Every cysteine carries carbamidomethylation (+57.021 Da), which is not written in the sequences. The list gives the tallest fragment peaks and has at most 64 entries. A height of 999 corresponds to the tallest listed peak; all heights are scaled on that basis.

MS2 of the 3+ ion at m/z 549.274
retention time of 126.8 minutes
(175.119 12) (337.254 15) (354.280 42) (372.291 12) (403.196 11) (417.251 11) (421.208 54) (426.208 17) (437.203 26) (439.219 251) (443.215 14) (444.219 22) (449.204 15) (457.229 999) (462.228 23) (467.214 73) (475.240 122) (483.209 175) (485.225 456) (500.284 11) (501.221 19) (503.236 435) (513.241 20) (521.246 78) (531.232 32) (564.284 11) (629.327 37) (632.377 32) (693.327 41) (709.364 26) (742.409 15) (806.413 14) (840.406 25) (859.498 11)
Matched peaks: 693.327: y5, 629.327: y5-CH4SO, 709.364: b7, 840.406: b8, 742.409: y6-CH4SO, 806.413: y6, 175.119: y1, 417.251: y3, 564.284: y4, 500.284: y4-CH4SO
Top candidate: ATGHITQMIEM(ox)IER
Confidence in the match: 90%
Other contenders: -
Monoisotopic mass: 1644.7964 Da
Backbone bonds with an ion: 6 of 13
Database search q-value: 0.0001
From protein: Cysteine--tRNA ligase (cysS, P9WFW1)
Residues: 119-132
Species: Mycobacterium tuberculosis
Order not fixed by the main ion series: A1-Q7, I12-E13

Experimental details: Sample origin: Mycobacterium tuberculosis H37Rv. The peptides come from proteins digested with trypsin. Which instrument? Orbitrap Eclipse.